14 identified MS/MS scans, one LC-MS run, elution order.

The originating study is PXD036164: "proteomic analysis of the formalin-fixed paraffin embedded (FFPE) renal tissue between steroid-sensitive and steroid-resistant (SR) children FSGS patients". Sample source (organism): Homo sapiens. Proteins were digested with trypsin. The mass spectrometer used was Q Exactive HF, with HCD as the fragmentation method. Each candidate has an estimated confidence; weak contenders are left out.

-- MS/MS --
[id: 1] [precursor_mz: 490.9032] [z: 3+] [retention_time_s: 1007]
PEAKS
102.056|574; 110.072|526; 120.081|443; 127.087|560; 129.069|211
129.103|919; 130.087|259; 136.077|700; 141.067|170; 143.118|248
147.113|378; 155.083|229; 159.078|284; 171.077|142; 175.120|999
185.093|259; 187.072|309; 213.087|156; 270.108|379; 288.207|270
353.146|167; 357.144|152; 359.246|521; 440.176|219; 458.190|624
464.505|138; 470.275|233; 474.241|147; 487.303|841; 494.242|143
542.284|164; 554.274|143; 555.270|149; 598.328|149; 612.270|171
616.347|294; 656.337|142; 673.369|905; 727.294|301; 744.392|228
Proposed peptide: DPSASPGDAGEQAIR
Confidence: confident, 99%
Alternative assignments: nothing close
Modified residues: none
Fragment matches: 102.056 imm E | 127.087 int(PG-CO) | 129.069 int(AG) | 141.067 int(SA-H2O) | 155.083 int(PG) | 159.078 int(SA) | 175.120 y1 | 185.093 a2 | 187.072 int(DA) | 213.087 b2 | 270.108 int(PGD) | 288.207 y2 | 353.146 b4-H2O | 357.144 int(SPGD) | 359.246 y3 | 440.176 b5-H2O | 458.190 b5 | 470.275 y4-NH3 | 487.303 y4 | 598.328 y5-H2O | 612.270 b7 | 616.347 y5 | 656.337 y6-NH3 | 673.369 y6 | 727.294 b8 | 744.392 y7

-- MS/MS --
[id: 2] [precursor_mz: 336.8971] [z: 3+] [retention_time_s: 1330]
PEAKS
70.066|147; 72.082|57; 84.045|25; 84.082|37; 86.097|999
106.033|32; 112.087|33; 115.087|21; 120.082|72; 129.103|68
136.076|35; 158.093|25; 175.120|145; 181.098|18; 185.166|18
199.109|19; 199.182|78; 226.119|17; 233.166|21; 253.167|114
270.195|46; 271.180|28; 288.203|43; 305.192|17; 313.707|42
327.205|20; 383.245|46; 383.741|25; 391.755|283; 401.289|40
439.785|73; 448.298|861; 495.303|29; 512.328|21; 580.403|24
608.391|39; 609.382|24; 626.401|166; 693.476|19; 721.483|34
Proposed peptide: LLRPQILR
Confidence: confident, 99%
Alternative assignments: nothing close
Modified residues: none
Fragment matches: 70.066 imm P | 84.045 imm Q-NH3 | 86.097 imm L/I | 112.087 imm R-NH3 | 158.093 y1-NH3 | 175.120 y1 | 199.182 a2 | 226.119 int(PQ) | 270.195 y2-H2O | 271.180 y2-NH3 | 288.203 y2 | 305.192 y5-NH3++ | 313.707 y5++ | 383.245 y6-NH3++ | 391.755 y6++ | 401.289 y3 | 439.785 y7-NH3++ | 448.298 y7++ | 495.303 int(LRPQ) | 608.391 b5 | 626.401 y5 | 693.476 a6 | 721.483 b6

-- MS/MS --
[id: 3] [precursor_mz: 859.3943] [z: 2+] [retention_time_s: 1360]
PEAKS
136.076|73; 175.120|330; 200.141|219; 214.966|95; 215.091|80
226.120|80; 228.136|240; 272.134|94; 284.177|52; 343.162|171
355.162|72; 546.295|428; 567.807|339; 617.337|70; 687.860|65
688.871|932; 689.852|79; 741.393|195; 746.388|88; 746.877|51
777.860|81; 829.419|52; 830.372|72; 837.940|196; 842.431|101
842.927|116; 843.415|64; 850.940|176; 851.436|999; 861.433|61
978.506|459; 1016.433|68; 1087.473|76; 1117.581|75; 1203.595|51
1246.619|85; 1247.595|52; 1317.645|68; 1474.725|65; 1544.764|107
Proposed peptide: YPGAELAWC[Carbamidomethyl]QEEHK
Confidence: fairly confident, 90%
Alternative assignments: nothing close
Modified residues: carbamidomethylation on C9
Fragment matches: 136.076 imm Y | 284.177 y2 | 777.860 y13++ | 1016.433 y7 | 1087.473 y8

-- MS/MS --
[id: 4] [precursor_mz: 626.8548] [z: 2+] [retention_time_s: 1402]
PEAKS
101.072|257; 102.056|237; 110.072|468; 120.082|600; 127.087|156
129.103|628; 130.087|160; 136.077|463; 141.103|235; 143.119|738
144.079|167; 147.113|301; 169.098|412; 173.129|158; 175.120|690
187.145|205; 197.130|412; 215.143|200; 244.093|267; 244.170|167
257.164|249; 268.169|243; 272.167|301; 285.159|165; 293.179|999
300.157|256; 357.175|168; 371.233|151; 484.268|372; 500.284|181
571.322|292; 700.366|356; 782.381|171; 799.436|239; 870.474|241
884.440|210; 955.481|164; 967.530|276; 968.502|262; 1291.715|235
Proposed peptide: LTAPAVEAPVER
Confidence: confident, 99%
Alternative assignments: nothing close
Modified residues: none
Fragment matches: 102.056 imm E | 175.120 y1 | 187.145 a2 | 197.130 b2-H2O | 215.143 b2 | 268.169 b3-H2O | 300.157 int(AVE) | 484.268 y9++ | 500.284 y4 | 571.322 y5 | 700.366 y6 | 799.436 y7 | 870.474 y8 | 967.530 y9

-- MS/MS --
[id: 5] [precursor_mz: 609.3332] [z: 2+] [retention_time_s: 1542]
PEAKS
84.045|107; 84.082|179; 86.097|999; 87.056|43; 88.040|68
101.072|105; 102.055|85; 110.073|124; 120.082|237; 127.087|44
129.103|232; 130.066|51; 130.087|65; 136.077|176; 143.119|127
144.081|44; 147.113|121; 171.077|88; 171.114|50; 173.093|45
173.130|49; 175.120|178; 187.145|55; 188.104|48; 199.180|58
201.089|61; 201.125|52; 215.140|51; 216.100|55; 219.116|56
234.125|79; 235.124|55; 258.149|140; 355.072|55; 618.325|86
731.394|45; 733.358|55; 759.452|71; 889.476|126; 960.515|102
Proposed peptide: SGLAGTINLSER
Confidence: fairly confident, 90%
Alternative assignments: nothing close
Modified residues: none
Fragment matches: 84.045 imm E-H2O | 86.097 imm L/I | 87.056 imm N | 102.055 imm E | 175.120 y1 | 258.149 b3 | 618.325 y5 | 889.476 y8 | 960.515 y9

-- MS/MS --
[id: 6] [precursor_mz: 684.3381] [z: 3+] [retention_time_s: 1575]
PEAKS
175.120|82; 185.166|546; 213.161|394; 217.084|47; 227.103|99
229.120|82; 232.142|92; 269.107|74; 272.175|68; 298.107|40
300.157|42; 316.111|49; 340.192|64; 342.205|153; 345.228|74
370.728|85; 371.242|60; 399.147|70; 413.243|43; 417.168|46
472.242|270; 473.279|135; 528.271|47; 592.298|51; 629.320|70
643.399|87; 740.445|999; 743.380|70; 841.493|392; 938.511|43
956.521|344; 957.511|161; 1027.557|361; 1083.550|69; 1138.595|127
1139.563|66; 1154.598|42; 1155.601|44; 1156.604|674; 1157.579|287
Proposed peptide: MHATGYVHATFYTPEGLR
Confidence: fairly confident, 90%
Alternative assignments: nothing close
Modified residues: none
Fragment matches: 175.120 y1 | 229.120 y4-NH3++ | 269.107 b2 | 345.228 y3 | 1083.550 y9 | 1154.598 y10 | 1155.601 y10 isotope

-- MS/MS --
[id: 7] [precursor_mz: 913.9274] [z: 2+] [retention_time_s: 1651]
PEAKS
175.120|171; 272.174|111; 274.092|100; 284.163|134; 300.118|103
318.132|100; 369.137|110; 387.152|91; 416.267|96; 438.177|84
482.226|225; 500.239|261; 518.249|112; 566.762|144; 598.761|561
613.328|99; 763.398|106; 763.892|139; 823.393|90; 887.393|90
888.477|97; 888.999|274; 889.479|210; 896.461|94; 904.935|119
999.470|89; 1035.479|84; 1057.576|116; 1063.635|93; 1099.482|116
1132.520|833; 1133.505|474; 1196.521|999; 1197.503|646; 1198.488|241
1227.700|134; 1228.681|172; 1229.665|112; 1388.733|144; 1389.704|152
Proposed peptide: ISETSLPPDM[Oxidation]YEC[Carbamidomethyl]LR
Confidence: fairly confident, 90%
Alternative assignments: nothing close
Modified residues: oxidation on M10 and carbamidomethylation on C13
Fragment matches: 175.120 y1 | 318.132 int(SET) | 500.239 b5-H2O | 518.249 b5 | 566.762 y9-CH4SO++ | 598.761 y9++ | 613.328 b6-H2O | 887.393 y6 | 1132.520 y9-CH4SO | 1196.521 y9

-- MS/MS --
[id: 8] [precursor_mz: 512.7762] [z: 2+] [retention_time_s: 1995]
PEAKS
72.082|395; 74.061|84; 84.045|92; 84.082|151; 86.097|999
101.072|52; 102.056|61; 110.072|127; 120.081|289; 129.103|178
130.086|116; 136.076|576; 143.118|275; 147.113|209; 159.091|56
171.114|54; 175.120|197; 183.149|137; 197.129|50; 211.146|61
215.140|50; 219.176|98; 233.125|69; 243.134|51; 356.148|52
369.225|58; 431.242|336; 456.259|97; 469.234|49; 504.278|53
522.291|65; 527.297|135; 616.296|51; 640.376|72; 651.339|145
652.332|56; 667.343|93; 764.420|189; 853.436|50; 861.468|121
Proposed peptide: YPLEEFVK
Confidence: confident, 99%
Alternative assignments: nothing close
Modified residues: none
Fragment matches: 72.082 imm V | 84.045 imm E-H2O | 84.082 imm K-NH3 | 86.097 imm L/I | 102.056 imm E | 120.081 imm F | 129.103 y1-H2O | 130.086 y1-NH3 | 136.076 imm Y | 147.113 y1 | 183.149 int(PL-CO) | 211.146 int(PL) | 215.140 int(LE-CO) | 233.125 a2 | 243.134 int(LE) | 431.242 y7++ | 504.278 y4-H2O | 522.291 y4 | 616.296 int(PLEEF) | 651.339 y5 | 764.420 y6 | 861.468 y7

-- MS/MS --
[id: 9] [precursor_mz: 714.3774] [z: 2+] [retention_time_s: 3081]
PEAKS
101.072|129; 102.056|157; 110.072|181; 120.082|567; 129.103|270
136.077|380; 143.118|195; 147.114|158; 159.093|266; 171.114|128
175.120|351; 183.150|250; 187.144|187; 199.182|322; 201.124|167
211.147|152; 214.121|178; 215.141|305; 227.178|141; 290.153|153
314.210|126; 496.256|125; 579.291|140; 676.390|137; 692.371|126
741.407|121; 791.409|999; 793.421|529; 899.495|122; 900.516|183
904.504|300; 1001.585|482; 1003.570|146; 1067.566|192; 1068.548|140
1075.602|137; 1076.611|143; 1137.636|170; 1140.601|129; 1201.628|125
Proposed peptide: GGVFYIPEYLNR
Confidence: fairly confident, 90%
Alternative assignments: nothing close
Modified residues: none
Fragment matches: 102.056 imm E | 120.082 imm F | 136.077 imm Y | 175.120 y1 | 214.121 b3 | 791.409 y6 | 904.504 y7 | 1067.566 y8

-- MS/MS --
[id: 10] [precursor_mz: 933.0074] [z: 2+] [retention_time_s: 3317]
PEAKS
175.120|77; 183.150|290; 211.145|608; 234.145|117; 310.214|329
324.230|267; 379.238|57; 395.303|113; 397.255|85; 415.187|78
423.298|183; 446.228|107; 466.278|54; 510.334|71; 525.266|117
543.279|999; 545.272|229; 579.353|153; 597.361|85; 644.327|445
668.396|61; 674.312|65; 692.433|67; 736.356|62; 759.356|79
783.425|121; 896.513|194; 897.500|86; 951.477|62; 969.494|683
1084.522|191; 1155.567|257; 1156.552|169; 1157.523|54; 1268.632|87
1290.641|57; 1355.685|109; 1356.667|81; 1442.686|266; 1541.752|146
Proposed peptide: IPIVSSLADPLDTPPDSK
Confidence: confident, 99%
Alternative assignments: nothing close
Modified residues: none
Fragment matches: 183.150 a2 | 211.145 b2 | 234.145 y2 | 310.214 int(PIV) | 324.230 b3 | 395.303 a4 | 423.298 b4 | 446.228 y4 | 510.334 b5 | 525.266 y5-H2O | 543.279 y5 | 579.353 b6-H2O | 597.361 b6 | 644.327 y6 | 692.433 b7-H2O | 759.356 y7 | 896.513 b9 | 951.477 y9-H2O | 969.494 y9 | 1084.522 y10 | 1155.567 y11 | 1268.632 y12 | 1355.685 y13

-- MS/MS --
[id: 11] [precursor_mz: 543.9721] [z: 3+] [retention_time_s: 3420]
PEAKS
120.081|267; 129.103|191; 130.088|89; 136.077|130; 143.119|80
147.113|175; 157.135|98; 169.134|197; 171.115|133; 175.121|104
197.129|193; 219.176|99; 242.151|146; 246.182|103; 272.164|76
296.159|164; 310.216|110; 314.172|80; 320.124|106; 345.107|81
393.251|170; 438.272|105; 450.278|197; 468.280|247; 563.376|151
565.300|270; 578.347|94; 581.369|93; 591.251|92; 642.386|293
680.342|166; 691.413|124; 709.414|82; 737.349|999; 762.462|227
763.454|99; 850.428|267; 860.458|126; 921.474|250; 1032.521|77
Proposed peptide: LGTPVLQALGDGDFVK
Confidence: confident, 99%
Alternative assignments: nothing close
Modified residues: none
Fragment matches: 120.081 imm F | 129.103 y1-H2O | 130.088 y1-NH3 | 143.119 a2 | 147.113 y1 | 171.115 b2 | 197.129 y3++ | 242.151 int(LQ) | 246.182 y2 | 272.164 b3 | 310.216 int(PVL) | 320.124 int(GDF) | 345.107 int(GDGD) | 393.251 y3 | 438.272 int(PVLQ) | 450.278 b5-H2O | 468.280 b5 | 565.300 y5 | 581.369 b6 | 691.413 b7-H2O | 737.349 y7 | 762.462 b8-H2O | 850.428 y8 | 921.474 y9

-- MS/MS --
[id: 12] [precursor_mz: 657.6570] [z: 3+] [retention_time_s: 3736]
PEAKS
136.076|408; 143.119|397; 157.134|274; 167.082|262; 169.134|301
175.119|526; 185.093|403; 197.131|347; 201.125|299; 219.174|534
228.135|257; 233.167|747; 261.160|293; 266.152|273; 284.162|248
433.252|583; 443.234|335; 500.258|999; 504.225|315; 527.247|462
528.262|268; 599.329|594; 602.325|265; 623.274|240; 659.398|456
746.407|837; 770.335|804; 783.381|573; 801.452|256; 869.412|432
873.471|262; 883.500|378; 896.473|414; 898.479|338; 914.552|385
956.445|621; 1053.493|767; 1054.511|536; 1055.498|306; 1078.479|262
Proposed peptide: LLDM[Oxidation]ELEM[Oxidation]AFFVGPGNR
Confidence: fairly confident, 90%
Alternative assignments: nothing close
Modified residues: oxidation on M4 and oxidation on M8
Fragment matches: 175.119 y1 | 443.234 y4 | 500.258 y5 | 599.329 y6 | 746.407 y7 | 1078.479 b9

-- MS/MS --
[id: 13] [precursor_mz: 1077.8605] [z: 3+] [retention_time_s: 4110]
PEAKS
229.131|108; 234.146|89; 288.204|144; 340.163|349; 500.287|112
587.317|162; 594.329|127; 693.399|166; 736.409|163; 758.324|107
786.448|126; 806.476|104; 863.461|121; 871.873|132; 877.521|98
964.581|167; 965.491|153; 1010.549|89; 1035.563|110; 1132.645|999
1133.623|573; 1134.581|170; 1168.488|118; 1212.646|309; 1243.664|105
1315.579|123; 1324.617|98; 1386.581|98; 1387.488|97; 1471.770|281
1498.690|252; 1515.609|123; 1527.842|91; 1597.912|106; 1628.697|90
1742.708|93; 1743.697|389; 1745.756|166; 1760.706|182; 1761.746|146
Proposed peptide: QGSTTDNAC[Carbamidomethyl]HLFAELDPNQPASAIVNFVSK
Confidence: fairly confident, 90%
Alternative assignments: nothing close
Modified residues: carbamidomethylation on C9
Fragment matches: 234.146 y2 | 340.163 int(PNQ) | 594.329 y5 | 693.399 y6 | 736.409 y14++ | 758.324 b14-NH3++ | 806.476 y7 | 871.873 b16-H2O++ | 877.521 y8 | 1132.645 y11 | 1168.488 b11-NH3 | 1243.664 y12-NH3 | 1386.581 b13-NH3 | 1515.609 b14-NH3 | 1628.697 b15-NH3

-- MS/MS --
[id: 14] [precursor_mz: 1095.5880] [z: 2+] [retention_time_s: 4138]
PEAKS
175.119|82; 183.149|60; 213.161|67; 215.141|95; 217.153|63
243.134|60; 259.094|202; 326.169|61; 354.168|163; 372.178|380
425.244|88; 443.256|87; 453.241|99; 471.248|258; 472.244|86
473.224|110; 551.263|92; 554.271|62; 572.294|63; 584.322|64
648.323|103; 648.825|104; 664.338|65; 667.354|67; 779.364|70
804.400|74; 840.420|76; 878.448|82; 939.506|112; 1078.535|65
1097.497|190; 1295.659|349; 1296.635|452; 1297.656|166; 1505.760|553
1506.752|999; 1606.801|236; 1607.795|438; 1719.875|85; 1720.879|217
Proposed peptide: EELVITPLPSGDVAATFQFR
Confidence: fairly confident, 90%
Alternative assignments: nothing close
Modified residues: none
Fragment matches: 175.119 y1 | 213.161 int(LV) | 215.141 int(IT) | 243.134 int(EL) | 259.094 b2 | 354.168 b3-H2O | 372.178 b3 | 453.241 b4-H2O | 471.248 b4 | 584.322 b5 | 648.323 y12++ | 648.825 y12++ isotope | 667.354 b6-H2O | 840.420 y7 | 939.506 y8 | 1295.659 y12 | 1505.760 y14 | 1506.752 y14 isotope | 1606.801 y15 | 1607.795 y15 isotope | 1719.875 y16